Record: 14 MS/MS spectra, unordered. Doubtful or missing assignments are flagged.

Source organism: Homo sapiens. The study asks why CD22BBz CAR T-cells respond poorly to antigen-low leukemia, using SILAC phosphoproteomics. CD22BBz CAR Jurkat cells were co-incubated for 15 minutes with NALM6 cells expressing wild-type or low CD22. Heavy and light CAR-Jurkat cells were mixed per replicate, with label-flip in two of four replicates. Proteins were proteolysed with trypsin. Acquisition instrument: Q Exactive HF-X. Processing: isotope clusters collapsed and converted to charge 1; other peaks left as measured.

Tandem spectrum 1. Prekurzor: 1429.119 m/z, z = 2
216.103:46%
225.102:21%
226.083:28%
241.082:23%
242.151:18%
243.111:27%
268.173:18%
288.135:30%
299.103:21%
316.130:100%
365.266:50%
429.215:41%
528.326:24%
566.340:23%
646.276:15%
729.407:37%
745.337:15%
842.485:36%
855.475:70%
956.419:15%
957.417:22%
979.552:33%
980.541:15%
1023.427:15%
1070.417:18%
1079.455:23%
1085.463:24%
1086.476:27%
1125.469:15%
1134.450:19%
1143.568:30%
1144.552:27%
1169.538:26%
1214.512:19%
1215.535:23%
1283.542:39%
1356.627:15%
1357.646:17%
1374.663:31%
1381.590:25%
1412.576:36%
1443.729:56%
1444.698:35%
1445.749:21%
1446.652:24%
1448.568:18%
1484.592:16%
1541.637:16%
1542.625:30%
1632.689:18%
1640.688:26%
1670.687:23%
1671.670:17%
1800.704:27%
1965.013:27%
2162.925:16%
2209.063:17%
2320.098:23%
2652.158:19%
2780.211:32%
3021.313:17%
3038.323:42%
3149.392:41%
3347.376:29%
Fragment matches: b_2 at 242.151 | y_2 at 268.173 | y_4 at 528.326 | y_7 at 855.475 | y_9 at 1143.568 | y_12 at 1443.729
Interpretation: LQVTSS[+79.9663]PNC[+57.0215]TDMSNVC[+57.0215]QPTEFISR[+6.0201]
Confidence: very weak
Competing matches: LQVTSSPNC[+57.0215]T[+79.9663]DMSNVC[+57.0215]QPTEFISR[+6.0201] [very weak]; LQVTS[+79.9663]SPNC[+57.0215]TDMSNVC[+57.0215]QPTEFISR[+6.0201] [very weak]; LQVT[+79.9663]SSPNC[+57.0215]TDMSNVC[+57.0215]QPTEFISR[+6.0201] [very weak]
Observed mass: 2856.223 Da

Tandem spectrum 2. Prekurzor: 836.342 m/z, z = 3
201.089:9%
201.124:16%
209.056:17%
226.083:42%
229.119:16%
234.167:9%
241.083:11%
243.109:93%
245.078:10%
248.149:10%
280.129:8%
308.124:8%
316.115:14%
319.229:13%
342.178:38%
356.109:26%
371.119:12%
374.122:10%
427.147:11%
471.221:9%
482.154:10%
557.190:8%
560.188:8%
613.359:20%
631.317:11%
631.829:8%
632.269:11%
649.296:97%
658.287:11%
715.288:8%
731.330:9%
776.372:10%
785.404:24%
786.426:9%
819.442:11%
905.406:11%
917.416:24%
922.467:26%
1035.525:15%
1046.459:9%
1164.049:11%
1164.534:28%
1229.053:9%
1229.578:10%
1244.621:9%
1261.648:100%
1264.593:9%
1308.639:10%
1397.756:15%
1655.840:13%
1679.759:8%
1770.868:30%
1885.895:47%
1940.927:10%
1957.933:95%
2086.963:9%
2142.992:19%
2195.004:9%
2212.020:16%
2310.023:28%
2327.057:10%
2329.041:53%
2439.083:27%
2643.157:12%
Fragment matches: b_3(2+) at 201.089 | b_2 at 234.167 | y_3 at 319.229 | b_5 at 658.287 | y_8-H3PO4 at 819.442 | y_8 at 917.416 | y_9 at 1046.459
Interpretation: R[+6.0201]AS[+79.9663]WASENGETDAEGTQMT[+79.9663]PAK[+4.0251]
Confidence: very weak
Competing matches: R[+6.0201]ASWASENGET[+79.9663]DAEGTQMT[+79.9663]PAK[+4.0251] [very weak]; R[+6.0201]AS[+79.9663]WASENGETDAEGT[+79.9663]QMTPAK[+4.0251] [very weak]; R[+6.0201]ASWAS[+79.9663]ENGETDAEGTQMT[+79.9663]PAK[+4.0251] [very weak]
Observed mass: 2506.004 Da

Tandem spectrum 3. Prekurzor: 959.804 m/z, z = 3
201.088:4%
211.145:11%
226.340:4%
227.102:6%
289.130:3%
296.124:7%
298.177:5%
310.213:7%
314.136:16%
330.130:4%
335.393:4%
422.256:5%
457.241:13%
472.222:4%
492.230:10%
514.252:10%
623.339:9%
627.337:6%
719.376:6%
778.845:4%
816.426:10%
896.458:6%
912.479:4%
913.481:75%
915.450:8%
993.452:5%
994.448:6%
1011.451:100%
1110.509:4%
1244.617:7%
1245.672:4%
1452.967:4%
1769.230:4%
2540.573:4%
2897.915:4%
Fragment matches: b_2 at 201.088 | internal PI at 211.145 | internal PE at 227.102 | internal PES-H2O at 296.124 | internal SPI at 298.177 | internal PIV at 310.213 | internal PES at 314.136 | b_3 at 330.130 | y_4 at 422.256 | y_9-H3PO4(2+) at 457.241 | b_5 at 514.252 | internal PESPIV at 623.339 | b_6 at 627.337 | y_7-H3PO4 at 719.376 | y_8-H3PO4 at 816.426 | y_9-H3PO4 at 913.481 | y_17-H2O(2+) at 915.450 | y_9-H2O at 993.452 | y_9-H2O iso1 at 994.448 | y_9 at 1011.451 | b_12 at 1244.617
Interpretation: EAEALLQSMGLTPESPIVPPPMS[+79.9663]PSSK[+4.0251]
Confidence: strong
Cleavages seen: 7 of 26; Source protein: Isoform 2B of Cytoplasmic dynein 1 intermediate chain 2 (DYNC1I2, Q13409-2); Taxon: Homo sapiens; Observed mass: 2876.390 Da

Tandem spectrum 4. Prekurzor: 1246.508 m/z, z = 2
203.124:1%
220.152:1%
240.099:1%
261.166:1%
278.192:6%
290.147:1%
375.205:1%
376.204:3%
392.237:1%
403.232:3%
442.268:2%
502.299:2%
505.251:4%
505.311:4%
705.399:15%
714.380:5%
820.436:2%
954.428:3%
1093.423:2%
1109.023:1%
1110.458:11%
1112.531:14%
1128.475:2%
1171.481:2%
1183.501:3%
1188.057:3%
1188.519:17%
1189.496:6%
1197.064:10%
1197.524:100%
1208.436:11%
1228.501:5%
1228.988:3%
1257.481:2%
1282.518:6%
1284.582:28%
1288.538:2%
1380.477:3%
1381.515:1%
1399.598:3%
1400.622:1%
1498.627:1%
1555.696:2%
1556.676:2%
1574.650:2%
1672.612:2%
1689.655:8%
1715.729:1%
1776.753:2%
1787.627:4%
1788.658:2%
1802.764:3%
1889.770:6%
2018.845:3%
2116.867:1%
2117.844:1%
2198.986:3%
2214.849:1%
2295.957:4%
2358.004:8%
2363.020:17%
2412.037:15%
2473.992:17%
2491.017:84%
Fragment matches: b_2-NH3 at 203.124 | b_2 at 220.152 | y_2-NH3 at 261.166 | y_2 at 278.192 | y_3-NH3 at 375.205 | b_4-H3PO4 at 376.204 | y_3 at 392.237 | b_5-H3PO4 at 505.251 | y_4 at 505.311 | y_6 at 705.399 | y_7 at 820.436 | b_10 at 1093.423 | b_11-H3PO4 at 1110.458 | y_9 at 1112.531 | precursor-H3PO4(2+) at 1197.524 | b_11 at 1208.436 | b_13-H3PO4 at 1282.518 | y_11 at 1284.582 | b_13 at 1380.477 | y_12 at 1399.598 | y_14 at 1555.696 | b_15 at 1672.612 | b_16-H3PO4 at 1689.655 | y_15 at 1715.729 | b_16 at 1787.627 | y_16 at 1802.764 | y_17 at 1889.770 | y_18 at 2018.845 | b_20-H3PO4 at 2116.867 | b_20 at 2214.849
Interpretation: GR[+6.0201]SS[+79.9663]ESSC[+57.0215]GVDGDYEDAELNPR[+6.0201]
Confidence: weak
Competing matches: GR[+6.0201]S[+79.9663]SESSC[+57.0215]GVDGDYEDAELNPR[+6.0201] [weak]
Source protein: Breakpoint cluster region protein (BCR, P11274); Taxon: Homo sapiens; Observed mass: 2491.001 Da

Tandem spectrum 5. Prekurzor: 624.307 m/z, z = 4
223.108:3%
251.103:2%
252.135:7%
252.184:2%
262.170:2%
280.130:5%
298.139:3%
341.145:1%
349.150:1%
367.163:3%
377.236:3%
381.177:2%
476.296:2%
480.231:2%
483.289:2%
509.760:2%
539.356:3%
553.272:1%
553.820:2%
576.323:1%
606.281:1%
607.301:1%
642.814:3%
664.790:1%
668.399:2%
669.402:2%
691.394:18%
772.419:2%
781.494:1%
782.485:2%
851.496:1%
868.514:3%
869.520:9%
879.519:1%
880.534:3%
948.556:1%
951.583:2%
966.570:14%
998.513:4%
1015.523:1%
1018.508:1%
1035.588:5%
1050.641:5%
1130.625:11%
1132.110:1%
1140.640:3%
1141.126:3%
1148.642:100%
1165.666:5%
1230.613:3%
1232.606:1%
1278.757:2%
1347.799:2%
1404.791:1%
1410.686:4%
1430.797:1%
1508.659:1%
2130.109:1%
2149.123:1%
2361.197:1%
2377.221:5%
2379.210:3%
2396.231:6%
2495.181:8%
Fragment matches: y_2 at 252.184 | b_2 at 262.170 | internal PNE at 341.145 | y_9(2+) at 476.296 | y_5-H2O at 576.323 | y_6 at 691.394 | y_8 at 880.534 | y_9 at 951.583 | y_10 at 1050.641 | y_11-NH3 at 1148.642 | y_11 at 1165.666 | y_12 at 1278.757
Interpretation: K[+4.0251]ES[+79.9663]K[+4.0251]EEETS[+79.9663]IDVAGK[+4.0251]PNEVTK[+4.0251]
Confidence: weak
Competing matches: K[+4.0251]ES[+79.9663]K[+4.0251]EEET[+79.9663]SIDVAGK[+4.0251]PNEVTK[+4.0251] [very weak]; K[+4.0251]ESK[+4.0251]EEET[+79.9663]S[+79.9663]IDVAGK[+4.0251]PNEVTK[+4.0251] [very weak]
Source protein: Monocarboxylate transporter 1 (SLC16A1, P53985); Taxon: Homo sapiens; Observed mass: 2493.199 Da

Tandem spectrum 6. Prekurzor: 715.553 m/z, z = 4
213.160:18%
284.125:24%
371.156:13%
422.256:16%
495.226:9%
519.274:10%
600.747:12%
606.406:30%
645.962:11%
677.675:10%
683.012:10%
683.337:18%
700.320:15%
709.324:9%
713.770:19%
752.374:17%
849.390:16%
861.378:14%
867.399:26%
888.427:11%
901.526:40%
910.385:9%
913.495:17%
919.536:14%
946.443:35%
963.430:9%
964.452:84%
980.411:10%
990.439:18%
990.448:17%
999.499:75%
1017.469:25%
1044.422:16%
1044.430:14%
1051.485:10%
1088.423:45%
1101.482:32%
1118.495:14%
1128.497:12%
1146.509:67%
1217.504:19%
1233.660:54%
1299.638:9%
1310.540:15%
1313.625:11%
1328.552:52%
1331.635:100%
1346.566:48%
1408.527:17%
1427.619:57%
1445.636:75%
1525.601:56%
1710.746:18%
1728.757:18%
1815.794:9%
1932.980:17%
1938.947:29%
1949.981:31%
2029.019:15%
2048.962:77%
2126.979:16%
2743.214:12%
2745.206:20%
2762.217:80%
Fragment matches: internal PAD at 284.125 | internal PADS at 371.156 | y_4-H2O at 519.274 | b_12-H3PO4(2+) at 600.747 | b_13(2+) at 713.770 | y_6 at 752.374 | y_7-H2O at 849.390 | y_7 at 867.399 | y_8-H2O at 946.443 | y_8 at 964.452 | y_9 at 1051.485 | b_13-H3PO4 at 1328.552 | b_13-H2O at 1408.527 | b_14-H3PO4 at 1427.619 | b_14 at 1525.601 | b_17-H3PO4 at 1710.746
Interpretation: R[+6.0201]GGGDEES[+79.9663]GEHTQVPADSPDSQEEQK[+4.0251]
Confidence: moderate
Competing matches: R[+6.0201]GGGDEESGEHT[+79.9663]QVPADSPDSQEEQK[+4.0251] [very weak]; R[+6.0201]GGGDEESGEHTQVPADS[+79.9663]PDSQEEQK[+4.0251] [very weak]
Source protein: A-kinase anchor protein 12 (AKAP12, Q02952); Taxon: Homo sapiens; Observed mass: 2858.183 Da

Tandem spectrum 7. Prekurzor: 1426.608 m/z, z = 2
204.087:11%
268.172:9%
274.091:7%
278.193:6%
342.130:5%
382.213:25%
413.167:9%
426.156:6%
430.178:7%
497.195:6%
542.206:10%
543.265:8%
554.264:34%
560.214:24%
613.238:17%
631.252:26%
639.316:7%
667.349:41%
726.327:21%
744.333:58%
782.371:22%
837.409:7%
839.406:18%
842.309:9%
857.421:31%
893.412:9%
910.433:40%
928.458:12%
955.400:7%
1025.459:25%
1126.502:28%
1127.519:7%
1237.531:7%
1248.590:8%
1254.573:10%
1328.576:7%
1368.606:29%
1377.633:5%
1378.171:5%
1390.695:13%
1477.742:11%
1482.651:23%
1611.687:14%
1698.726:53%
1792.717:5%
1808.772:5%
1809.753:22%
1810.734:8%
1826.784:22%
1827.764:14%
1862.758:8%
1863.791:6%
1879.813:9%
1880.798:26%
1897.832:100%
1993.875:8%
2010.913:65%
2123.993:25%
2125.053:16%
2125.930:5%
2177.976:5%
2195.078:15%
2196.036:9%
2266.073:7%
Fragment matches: y_2 at 268.172 | y_3 at 382.213 | y_5 at 554.264 | b_6-H3PO4 at 560.214 | b_7-H3PO4 at 631.252 | y_6 at 667.349 | b_8-H3PO4 at 744.333 | y_7 at 782.371 | b_8 at 842.309 | b_9-H3PO4 at 857.421 | y_8-NH3 at 893.412 | y_8 at 910.433 | b_10-H3PO4 at 928.458 | b_9 at 955.400 | y_9 at 1025.459 | y_10 at 1126.502 | y_11-NH3 at 1237.531 | y_11 at 1254.573 | y_12 at 1368.606 | precursor-H3PO4(2+) at 1377.633 | y_13 at 1482.651 | y_14 at 1611.687 | y_15 at 1698.726 | y_16-H2O at 1808.772 | b_17-H2O at 1809.753 | b_17-NH3 at 1810.734 | y_16 at 1826.784 | b_17 at 1827.764 | y_17-H2O at 1879.813 | y_17-NH3 at 1880.798 | y_17 at 1897.832 | y_18-NH3 at 1993.875 | y_18 at 2010.913 | y_19 at 2123.993 | y_20-NH3 at 2177.976 | y_21 at 2266.073
Interpretation: SNSS[+79.9663]MAALIAQSENNQTDQDLGDNSR[+6.0201]
Confidence: weak
Competing matches: S[+79.9663]NSSMAALIAQSENNQTDQDLGDNSR[+6.0201] [very weak]; SNS[+79.9663]SMAALIAQSENNQTDQDLGDNSR[+6.0201] [very weak]
Source protein: Protein AF-10 (MLLT10, P55197); Taxon: Homo sapiens; Observed mass: 2851.201 Da

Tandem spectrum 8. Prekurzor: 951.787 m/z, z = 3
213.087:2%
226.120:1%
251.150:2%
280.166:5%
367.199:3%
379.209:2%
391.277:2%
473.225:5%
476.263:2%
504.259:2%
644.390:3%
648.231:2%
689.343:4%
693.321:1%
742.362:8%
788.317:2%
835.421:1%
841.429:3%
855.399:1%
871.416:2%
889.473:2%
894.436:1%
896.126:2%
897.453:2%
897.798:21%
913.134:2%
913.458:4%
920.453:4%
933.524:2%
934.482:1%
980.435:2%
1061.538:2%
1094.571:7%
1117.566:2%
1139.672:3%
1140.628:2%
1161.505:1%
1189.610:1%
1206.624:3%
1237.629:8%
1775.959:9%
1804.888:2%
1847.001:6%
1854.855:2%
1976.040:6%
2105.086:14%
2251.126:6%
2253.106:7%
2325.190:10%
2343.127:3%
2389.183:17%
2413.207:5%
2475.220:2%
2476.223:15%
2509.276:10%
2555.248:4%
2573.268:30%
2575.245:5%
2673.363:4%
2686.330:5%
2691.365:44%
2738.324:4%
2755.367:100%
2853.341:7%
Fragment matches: b_3-H3PO4 at 280.166 | b_4-H3PO4 at 367.199 | b_5-H3PO4 at 504.259 | y_23(3+) at 896.126 | y_19-H2O(2+) at 1117.566 | y_15 at 1775.959 | y_16 at 1847.001 | y_17 at 1976.040 | y_18 at 2105.086 | y_20-CH4SO at 2325.190 | y_20 at 2389.183 | y_21 at 2476.223 | y_22-CH4SO at 2509.276 | y_22-H2O at 2555.248 | y_22 at 2573.268 | b_23-H3PO4 at 2575.245 | y_23 at 2686.330 | precursor at 2853.341
Interpretation: S[+79.9663]LPSHM[+15.9949]EEAPNVFQLYQR[+6.0201]PTSASR[+6.0201]
Confidence: strong
Cleavages seen: 8 of 23; Source protein: Intermembrane lipid transfer protein VPS13D (VPS13D, Q5THJ4); Taxon: Homo sapiens; Observed mass: 2852.339 Da

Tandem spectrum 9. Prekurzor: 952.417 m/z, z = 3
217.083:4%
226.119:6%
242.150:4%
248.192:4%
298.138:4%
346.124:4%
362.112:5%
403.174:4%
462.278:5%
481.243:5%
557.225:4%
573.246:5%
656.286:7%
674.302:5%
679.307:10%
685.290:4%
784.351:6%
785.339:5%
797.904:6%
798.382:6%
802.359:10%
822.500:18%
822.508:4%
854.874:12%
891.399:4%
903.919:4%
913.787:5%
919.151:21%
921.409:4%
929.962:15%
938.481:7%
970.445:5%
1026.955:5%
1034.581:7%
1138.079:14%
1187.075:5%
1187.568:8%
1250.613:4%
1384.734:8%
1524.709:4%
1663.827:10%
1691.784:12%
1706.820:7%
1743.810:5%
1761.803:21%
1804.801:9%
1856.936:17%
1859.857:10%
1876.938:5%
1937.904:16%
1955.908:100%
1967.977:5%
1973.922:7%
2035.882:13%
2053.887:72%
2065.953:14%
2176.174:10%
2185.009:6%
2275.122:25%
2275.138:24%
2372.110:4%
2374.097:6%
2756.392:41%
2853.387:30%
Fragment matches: internal PAG at 226.119 | y_2 at 248.192 | b_3-H2O at 298.138 | internal SEE at 346.124 | internal PPS[+79.9663] at 362.112 | b_5 at 573.246 | b_6-H2O at 656.286 | b_6 at 674.302 | b_7-H2O at 784.351 | b_7-NH3 at 785.339 | y_17-H3PO4(2+) at 797.904 | y_16(2+) at 798.382 | b_7 at 802.359 | y_15 at 1524.709 | y_18-H3PO4 at 1761.803 | y_20-H3PO4 at 1955.908 | y_20-H2O at 2035.882 | y_20 at 2053.887 | y_22-H3PO4 at 2185.009
Interpretation: VSEEQTQPPS[+79.9663]PAGAGMSTAMGR[+6.0201]SPS[+79.9663]PK[+4.0251]
Confidence: weak
Competing matches: VSEEQTQPPS[+79.9663]PAGAGMSTAMGR[+6.0201]S[+79.9663]PSPK[+4.0251] [very weak]; VSEEQTQPPS[+79.9663]PAGAGMS[+79.9663]TAMGR[+6.0201]SPSPK[+4.0251] [very weak]
Source protein: Gamma-interferon-inducible protein 16 (IFI16, Q16666); Taxon: Homo sapiens; Observed mass: 2854.229 Da

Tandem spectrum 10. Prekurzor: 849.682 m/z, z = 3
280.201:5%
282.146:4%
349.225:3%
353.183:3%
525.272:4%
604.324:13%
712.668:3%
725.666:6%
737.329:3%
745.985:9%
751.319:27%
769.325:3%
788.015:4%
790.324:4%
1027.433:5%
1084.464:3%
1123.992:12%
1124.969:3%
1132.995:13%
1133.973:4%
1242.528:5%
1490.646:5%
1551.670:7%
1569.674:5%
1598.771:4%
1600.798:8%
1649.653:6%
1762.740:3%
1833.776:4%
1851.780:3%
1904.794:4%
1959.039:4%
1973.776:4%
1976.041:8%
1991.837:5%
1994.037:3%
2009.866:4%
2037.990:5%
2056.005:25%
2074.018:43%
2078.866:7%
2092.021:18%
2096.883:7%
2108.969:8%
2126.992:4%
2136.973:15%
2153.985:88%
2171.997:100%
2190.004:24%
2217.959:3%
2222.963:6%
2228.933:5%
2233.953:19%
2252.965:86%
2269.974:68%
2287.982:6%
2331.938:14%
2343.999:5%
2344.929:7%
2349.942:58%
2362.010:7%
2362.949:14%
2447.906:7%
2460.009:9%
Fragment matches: b_3 at 282.146 | b_4 at 353.183 | y_4 at 525.272 | y_10-H3PO4 at 1027.433 | y_22-H3PO4(2+) at 1084.464 | y_23-H3PO4(2+) at 1132.995 | y_12-H3PO4 at 1242.528 | y_18-H3PO4 at 1851.780 | y_20-H3PO4 at 2009.866 | y_21-H3PO4 at 2096.883 | y_23-H2O at 2344.929 | y_24-H3PO4 at 2362.010 | y_23 at 2362.949 | y_24 at 2460.009
Interpretation: SPPASSAASADQHSQSGSS[+79.9663]SDNTER[+6.0201]
Confidence: very weak
Competing matches: SPPASSAASADQHSQSGSSS[+79.9663]DNTER[+6.0201] [very weak]; SPPASSAASADQHSQSGS[+79.9663]SSDNTER[+6.0201] [very weak]; SPPASSAASADQHSQS[+79.9663]GSSSDNTER[+6.0201] [very weak]
Source protein: YY1-associated factor 2 (YAF2, Q8IY57); Taxon: Homo sapiens; Observed mass: 2546.024 Da

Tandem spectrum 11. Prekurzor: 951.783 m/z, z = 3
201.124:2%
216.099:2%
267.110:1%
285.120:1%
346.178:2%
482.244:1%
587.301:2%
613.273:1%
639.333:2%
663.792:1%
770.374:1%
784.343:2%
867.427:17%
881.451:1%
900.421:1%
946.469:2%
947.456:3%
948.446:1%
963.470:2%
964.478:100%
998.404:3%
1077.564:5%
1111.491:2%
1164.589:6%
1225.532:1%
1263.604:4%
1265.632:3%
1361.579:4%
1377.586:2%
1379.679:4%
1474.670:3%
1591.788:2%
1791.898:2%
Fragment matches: b_2 at 201.124 | internal NT at 216.099 | b_3-H2O at 346.178 | y_5 at 639.333 | y_6 at 770.374 | y_7 at 867.427 | b_8 at 881.451 | y_8-H2O at 946.469 | y_8-NH3 at 947.456 | y_8 at 964.478 | y_9 at 1077.564 | y_10 at 1164.589 | b_12-H3PO4 at 1263.604 | y_11 at 1265.632 | b_12 at 1361.579 | y_12 at 1379.679 | b_13 at 1474.670 | b_15-H3PO4 at 1591.788 | b_17-H3PO4 at 1791.898
Interpretation: LSYPPHSVS[+79.9663]PTDINTSLPPMSSFHR[+6.0201]
Confidence: moderate
Competing matches: LSYPPHSVSPT[+79.9663]DINTSLPPMSSFHR[+6.0201] [very weak]
Source protein: Transcription factor 12 (TCF12, Q99081); Taxon: Homo sapiens; Observed mass: 2852.327 Da

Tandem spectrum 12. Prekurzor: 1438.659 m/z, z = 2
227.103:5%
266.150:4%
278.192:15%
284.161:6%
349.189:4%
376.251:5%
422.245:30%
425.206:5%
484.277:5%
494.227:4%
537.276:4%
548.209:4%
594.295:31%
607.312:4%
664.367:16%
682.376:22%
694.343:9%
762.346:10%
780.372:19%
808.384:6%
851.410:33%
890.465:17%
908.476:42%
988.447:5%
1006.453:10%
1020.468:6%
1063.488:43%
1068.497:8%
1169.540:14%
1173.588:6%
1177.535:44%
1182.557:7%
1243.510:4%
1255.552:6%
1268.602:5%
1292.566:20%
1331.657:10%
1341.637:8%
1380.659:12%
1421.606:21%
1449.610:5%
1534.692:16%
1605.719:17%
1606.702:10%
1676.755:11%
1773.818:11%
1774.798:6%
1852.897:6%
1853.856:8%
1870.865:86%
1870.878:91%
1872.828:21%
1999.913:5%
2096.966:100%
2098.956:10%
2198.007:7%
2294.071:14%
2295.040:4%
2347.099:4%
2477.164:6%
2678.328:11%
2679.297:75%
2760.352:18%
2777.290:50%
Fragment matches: internal PE at 227.103 | internal PPA at 266.150 | y_2 at 278.192 | b_3-H2O at 284.161 | y_4 at 422.245 | internal PTPE at 425.206 | b_5-H3PO4 at 484.277 | y_5 at 537.276 | y_6 at 594.295 | b_7-H3PO4 at 682.376 | b_7-H2O at 762.346 | y_7 at 780.372 | y_8 at 851.410 | b_9-H3PO4 at 908.476 | b_9-H2O at 988.447 | b_9 at 1006.453 | y_10 at 1063.488 | y_11 at 1177.535 | b_11-H2O at 1182.557 | y_12 at 1292.566 | y_13 at 1421.606 | y_14 at 1534.692 | y_15 at 1605.719 | y_16 at 1676.755 | y_17 at 1773.818 | y_18-NH3 at 1853.856 | y_18 at 1870.865 | y_19 at 1999.913 | b_20 at 2096.966 | y_21 at 2198.007 | y_22 at 2295.040 | y_24-H3PO4 at 2477.164
Interpretation: ITSIS[+79.9663]PTPEPPAALEDNPDAWGDGSPR[+6.0201]
Confidence: strong
Cleavages seen: 18 of 26; Source protein: Nuclear factor of activated T-cells, cytoplasmic 4 (NFATC4, Q14934); Taxon: Homo sapiens; Observed mass: 2875.303 Da

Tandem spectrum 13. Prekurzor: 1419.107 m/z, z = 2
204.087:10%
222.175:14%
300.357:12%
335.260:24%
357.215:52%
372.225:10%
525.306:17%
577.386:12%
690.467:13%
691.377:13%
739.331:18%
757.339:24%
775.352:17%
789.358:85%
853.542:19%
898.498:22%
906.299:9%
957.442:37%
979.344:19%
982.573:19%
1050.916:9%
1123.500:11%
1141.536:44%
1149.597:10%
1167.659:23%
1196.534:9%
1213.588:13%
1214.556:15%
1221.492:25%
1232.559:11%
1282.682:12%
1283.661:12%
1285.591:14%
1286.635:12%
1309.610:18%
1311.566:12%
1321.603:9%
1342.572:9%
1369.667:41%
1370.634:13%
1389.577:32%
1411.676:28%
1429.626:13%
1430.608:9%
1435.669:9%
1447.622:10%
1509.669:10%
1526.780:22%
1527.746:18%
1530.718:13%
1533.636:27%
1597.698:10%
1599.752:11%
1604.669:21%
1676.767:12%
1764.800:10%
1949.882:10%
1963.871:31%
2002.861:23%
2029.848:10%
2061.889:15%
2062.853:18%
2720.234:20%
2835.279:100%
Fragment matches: y_4 at 357.215 | y_6 at 525.306 | y_8-H3PO4 at 691.377 | b_8-H2O at 757.339 | b_8 at 775.352 | y_8 at 789.358 | y_10 at 957.442 | y_12-H3PO4 at 1123.500 | b_12-H2O at 1214.556 | y_12 at 1221.492 | b_12 at 1232.559 | b_13-H2O at 1285.591 | b_14-H2O at 1342.572 | y_14 at 1389.577 | b_15-H2O at 1429.626 | y_16-H3PO4 at 1435.669 | b_15 at 1447.622 | y_16 at 1533.636 | b_17-H2O at 1597.698 | y_17 at 1604.669 | b_21-H3PO4 at 1949.882 | y_21-H3PO4 at 1963.871 | b_21-H2O at 2029.848 | y_21 at 2061.889
Interpretation: STSPSDSLPC[+57.0215]SLAGSPAPS[+79.9663]PAPS[+79.9663]PAPAGL via the M+1 peak
Confidence: moderate
Competing matches: STSPSDSLPC[+57.0215]SLAGS[+79.9663]PAPSPAPS[+79.9663]PAPAGL via the M+1 peak [very weak]
Source protein: Krueppel-like factor 16 (KLF16, Q9BXK1); Taxon: Homo sapiens; Observed mass: 2836.199 Da (M+1 peak)

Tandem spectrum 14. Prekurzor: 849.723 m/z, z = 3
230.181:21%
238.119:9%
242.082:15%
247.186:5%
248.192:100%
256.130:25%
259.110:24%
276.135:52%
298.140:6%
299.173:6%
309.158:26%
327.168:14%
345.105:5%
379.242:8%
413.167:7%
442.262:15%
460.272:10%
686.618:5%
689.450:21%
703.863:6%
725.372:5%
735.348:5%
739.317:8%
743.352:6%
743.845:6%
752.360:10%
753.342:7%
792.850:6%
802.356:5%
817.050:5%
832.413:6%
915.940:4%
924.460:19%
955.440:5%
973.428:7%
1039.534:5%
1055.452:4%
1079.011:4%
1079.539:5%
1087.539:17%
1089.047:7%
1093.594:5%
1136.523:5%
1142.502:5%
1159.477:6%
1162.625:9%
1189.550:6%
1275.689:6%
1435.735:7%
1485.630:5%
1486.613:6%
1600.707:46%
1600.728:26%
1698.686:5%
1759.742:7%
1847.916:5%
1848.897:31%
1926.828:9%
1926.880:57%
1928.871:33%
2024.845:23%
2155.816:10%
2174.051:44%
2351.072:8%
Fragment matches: y_2-H2O at 230.181 | internal PAS-H2O at 238.119 | y_2 at 248.192 | internal PAS at 256.130 | b_2-NH3 at 259.110 | b_2 at 276.135 | internal PAE at 298.140 | internal PASA at 327.168 | internal PAED at 413.167 | y_4-H2O at 442.262 | y_4 at 460.272 | y_6 at 689.450 | y_17-H3PO4(2+) at 924.460 | y_21-H3PO4(2+) at 1087.539 | y_10 at 1093.594 | y_21(2+) at 1136.523 | y_11-H3PO4 at 1162.625 | y_13-H3PO4 at 1435.735 | y_21-H3PO4 at 2174.051
Interpretation: FQPASAPAEDC[+57.0215]IS[+79.9663]SSTEPK[+4.0251]PDPK[+4.0251]
Confidence: moderate
Competing matches: FQPASAPAEDC[+57.0215]ISSS[+79.9663]TEPK[+4.0251]PDPK[+4.0251] [very weak]; FQPASAPAEDC[+57.0215]ISS[+79.9663]STEPK[+4.0251]PDPK[+4.0251] [very weak]; FQPASAPAEDC[+57.0215]ISSST[+79.9663]EPK[+4.0251]PDPK[+4.0251] [very weak]
Source protein: Cytoskeleton-associated protein 5 (CKAP5, Q14008); Taxon: Homo sapiens; Observed mass: 2546.147 Da